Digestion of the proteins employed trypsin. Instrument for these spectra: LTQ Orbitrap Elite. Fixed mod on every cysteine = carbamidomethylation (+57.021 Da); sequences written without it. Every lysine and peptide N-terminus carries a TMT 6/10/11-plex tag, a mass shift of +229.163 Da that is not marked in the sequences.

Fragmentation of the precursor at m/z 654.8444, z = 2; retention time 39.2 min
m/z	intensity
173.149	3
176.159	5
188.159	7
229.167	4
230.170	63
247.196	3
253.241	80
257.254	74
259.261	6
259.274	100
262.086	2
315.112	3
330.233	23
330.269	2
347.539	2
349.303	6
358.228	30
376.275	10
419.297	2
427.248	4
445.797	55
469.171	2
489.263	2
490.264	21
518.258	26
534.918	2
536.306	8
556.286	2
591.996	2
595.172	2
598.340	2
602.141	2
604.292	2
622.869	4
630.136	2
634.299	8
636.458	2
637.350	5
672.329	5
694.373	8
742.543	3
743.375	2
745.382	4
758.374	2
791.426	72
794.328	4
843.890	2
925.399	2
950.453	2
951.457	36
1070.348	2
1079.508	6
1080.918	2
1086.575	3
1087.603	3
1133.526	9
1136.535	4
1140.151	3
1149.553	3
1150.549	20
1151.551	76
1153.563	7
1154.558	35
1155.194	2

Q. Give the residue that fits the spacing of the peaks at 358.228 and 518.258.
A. The distance between the peaks is 160.030, which fits the residue mass of cysteine (C) with carbamidomethylation, 160.031.

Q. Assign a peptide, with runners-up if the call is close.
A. QCPGTCK
Probability: 99%
Runners-up: nothing close

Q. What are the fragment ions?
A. 791.426 is y(5), 230.170 is whole tag, 951.457 is y(6), 358.228 is b(1), 518.258 is b(2), 330.233 is a(1), 490.264 is a(2), 376.275 is y(1), 536.306 is y(2), 694.373 is y(4), 672.329 is b(4), 637.350 is y(3), 315.112 is int(CPG)